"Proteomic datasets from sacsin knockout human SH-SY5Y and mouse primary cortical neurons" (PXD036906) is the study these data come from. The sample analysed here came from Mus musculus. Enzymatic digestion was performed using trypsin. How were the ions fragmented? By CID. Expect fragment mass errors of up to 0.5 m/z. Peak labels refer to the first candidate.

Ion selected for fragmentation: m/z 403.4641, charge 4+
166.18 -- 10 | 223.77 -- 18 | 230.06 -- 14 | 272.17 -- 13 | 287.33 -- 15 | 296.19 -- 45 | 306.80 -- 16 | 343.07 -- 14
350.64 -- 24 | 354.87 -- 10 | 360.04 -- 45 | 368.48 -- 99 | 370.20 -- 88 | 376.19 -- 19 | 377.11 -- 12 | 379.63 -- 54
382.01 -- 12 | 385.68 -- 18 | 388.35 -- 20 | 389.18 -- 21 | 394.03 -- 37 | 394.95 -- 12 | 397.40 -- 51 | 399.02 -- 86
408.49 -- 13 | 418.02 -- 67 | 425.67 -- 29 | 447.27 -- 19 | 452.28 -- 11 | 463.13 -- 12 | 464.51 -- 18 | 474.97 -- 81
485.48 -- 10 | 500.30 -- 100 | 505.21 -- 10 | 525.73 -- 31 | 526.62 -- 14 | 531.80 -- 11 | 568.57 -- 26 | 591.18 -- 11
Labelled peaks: y(5)(2+) = 306.80; y(3) = 360.04; b(7)(3+) = 379.63; b(4)(2+) = 408.49; b(8)(3+) = 418.02; y(8)(2+) = 463.13; y(4) = 474.97; b(6)(2+) = 500.30; y(9)(2+) = 531.80
Assignment: [TMT6plex]-YRHEIAHDGQR
Confidence: high
Also possible: none
Precursor error: -0.2 ppm | Matched intensity: 33% | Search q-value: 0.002 | Protein: Kelch domain-containing protein 10 (Klhdc10, Q6PAR0) | Location: 258-268 | Species: Mus musculus | Observed mass: 1609.827 Da | Order not shown by the fragments: Y1-R2, I5-A6, G9-R11